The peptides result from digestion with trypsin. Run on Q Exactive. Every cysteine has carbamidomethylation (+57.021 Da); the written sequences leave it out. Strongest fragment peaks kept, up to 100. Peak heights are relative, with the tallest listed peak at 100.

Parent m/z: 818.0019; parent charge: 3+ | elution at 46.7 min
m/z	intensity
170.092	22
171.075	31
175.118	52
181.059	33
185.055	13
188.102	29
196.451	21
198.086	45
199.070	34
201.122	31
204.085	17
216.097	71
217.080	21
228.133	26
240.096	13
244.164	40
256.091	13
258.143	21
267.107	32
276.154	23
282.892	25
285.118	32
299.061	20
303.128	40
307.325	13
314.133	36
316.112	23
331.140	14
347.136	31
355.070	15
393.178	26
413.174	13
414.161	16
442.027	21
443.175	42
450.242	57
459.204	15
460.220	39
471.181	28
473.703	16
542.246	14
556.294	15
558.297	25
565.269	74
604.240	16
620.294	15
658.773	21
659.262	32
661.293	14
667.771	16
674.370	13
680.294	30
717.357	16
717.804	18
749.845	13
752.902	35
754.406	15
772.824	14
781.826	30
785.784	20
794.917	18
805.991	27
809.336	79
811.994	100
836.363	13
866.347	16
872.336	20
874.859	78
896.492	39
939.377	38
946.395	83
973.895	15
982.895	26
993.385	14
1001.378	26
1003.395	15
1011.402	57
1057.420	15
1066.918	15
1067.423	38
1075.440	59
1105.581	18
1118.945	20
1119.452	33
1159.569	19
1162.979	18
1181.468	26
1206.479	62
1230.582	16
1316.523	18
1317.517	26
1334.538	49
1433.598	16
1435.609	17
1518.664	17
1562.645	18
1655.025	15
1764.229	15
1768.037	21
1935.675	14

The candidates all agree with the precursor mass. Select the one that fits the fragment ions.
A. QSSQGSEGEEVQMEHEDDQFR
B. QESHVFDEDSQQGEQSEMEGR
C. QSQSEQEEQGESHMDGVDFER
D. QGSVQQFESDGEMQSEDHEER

It is A, QSSQGSEGEEVQMEHEDDQFR. The counts of b and y ions that match are 21 for A, 2 for B, 5 for C and 1 for D.

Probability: 0.99
Fragment matches:
precursor-H2O^3: 811.994
y7: 946.395
y6: 809.336
y14^2: 874.859
y4: 565.269
b2: 216.097
y9: 1206.479
y8: 1075.440
y17^2: 1011.402
y3: 450.242
y1: 175.118
y10: 1334.538
b2-H2O: 198.086
b3: 303.128
y15^2: 939.377
b2-NH3: 199.070
y19^2 M+1: 1119.452
y10-NH3^2: 659.262
int(EH): 267.107
b3-H2O: 285.118
y5: 680.294
y12^2: 781.826
a2: 188.102
b5-NH3: 471.181
y10-NH3: 1317.517
b10-H2O: 1001.378
int(VQ): 228.133
y16^2: 982.895
int(EGE): 316.112
int(SE): 217.080
y10-H2O^2: 658.773
y19^2: 1118.945
b9-H2O: 872.336
y12: 1562.645
y10-H2O: 1316.523
y14-NH3^2: 866.347
y11: 1433.598
y10^2: 667.771
y7^2: 473.703
b4-NH3: 414.161
y8-H2O: 1057.420
y16-H2O^2: 973.895
y18-NH3^2: 1066.918
y12-H2O^2: 772.824
b4-H2O: 413.174